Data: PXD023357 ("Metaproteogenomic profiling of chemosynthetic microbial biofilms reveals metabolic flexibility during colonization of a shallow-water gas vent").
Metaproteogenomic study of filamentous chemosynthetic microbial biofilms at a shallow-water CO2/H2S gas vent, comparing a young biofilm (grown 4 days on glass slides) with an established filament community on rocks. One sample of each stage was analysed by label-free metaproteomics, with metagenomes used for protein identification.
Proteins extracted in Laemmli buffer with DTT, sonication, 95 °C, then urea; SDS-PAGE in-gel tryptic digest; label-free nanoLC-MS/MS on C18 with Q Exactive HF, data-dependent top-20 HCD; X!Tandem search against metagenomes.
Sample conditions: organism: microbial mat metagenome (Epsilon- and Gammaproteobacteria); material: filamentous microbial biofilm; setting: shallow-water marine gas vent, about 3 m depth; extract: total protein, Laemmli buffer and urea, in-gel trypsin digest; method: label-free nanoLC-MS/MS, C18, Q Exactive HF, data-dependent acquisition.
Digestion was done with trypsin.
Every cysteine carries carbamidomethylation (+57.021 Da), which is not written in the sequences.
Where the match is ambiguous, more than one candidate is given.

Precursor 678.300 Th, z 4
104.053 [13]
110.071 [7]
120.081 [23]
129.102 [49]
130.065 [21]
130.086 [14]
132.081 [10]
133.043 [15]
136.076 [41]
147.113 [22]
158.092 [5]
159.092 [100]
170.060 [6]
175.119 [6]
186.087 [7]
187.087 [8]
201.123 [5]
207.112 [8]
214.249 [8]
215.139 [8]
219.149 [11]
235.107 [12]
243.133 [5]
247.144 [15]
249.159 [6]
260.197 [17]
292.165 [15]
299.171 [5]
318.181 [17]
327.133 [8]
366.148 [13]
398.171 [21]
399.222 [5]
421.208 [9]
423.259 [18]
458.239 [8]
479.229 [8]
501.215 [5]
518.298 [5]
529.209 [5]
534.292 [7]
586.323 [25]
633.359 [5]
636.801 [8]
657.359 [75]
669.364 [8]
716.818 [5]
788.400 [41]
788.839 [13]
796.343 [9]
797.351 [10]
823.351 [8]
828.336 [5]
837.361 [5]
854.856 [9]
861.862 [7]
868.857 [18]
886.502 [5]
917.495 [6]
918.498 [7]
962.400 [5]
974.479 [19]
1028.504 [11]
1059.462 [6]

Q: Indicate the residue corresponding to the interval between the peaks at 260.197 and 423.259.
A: The gap equals 163.062 and corresponds to tyrosine (Y), which has a residue mass of 163.063.

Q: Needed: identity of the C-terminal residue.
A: Lysine, written K.

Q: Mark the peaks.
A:
104.053 → imm. M
110.071 → imm. H
129.102 → y1-H2O
130.086 → y1-NH3
133.043 → imm. C(cam)
136.076 → imm. Y
147.113 → y1
159.092 → imm. W
207.112 → int AY-CO
215.139 → int EL-CO
235.107 → int AY
243.133 → int EL
260.197 → y2
292.165 → b2
327.133 → int YY
366.148 → int MAY
398.171 → int AYY
421.208 → b3
423.259 → y3
479.229 → y7-NH3++
529.209 → int MAYY
534.292 → b4
586.323 → y4
633.359 → b5
636.801 → b10++
657.359 → y5
716.818 → b11++
788.400 → y6
788.839 → b13++
868.857 → b14++
974.479 → y7
1028.504 → b8

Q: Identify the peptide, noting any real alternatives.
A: YKELVEEHPM[Oxidation]CSGCWMAYYIK [confident, 99%]